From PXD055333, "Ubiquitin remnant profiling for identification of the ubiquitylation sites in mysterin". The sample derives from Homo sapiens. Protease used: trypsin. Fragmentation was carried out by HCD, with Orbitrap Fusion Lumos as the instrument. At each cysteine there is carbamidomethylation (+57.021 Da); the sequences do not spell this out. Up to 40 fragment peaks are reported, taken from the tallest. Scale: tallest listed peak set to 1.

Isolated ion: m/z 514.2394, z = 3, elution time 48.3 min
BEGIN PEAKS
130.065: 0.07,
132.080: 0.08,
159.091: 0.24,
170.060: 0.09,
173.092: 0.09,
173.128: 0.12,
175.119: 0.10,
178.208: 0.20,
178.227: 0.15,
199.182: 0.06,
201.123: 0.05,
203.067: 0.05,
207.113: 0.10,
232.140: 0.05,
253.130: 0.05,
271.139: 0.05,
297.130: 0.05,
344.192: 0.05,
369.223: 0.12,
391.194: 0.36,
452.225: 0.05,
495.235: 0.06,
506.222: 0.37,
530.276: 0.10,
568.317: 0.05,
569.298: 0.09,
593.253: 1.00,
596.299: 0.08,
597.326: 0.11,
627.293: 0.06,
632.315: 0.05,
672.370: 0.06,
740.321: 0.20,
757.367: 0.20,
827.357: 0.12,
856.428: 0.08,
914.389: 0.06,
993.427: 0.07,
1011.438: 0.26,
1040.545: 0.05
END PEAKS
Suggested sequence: WTK(gg)PSSFSDSER (very strong, 99%)
Modifications: a diglycine remnant of ubiquitin on K3
Precursor mass error: +0.6 ppm
Intensity explained: 59%
Protein match: LEM domain-containing protein 2 (LEMD2, Q8NC56)
Residues whose order the peaks leave open: W1-T2, S10-E11
Fragment matches:
imm. W 159.091
y1 175.119
SD internal 203.067
y5^2+ 297.130
TK(gg) internal 344.192
y3 391.194
y4 506.222
b3 530.276
y5 593.253
y10^2+ 627.293
y6 740.321
y7 827.357
y8 914.389
y9-H2O 993.427
y9 1011.438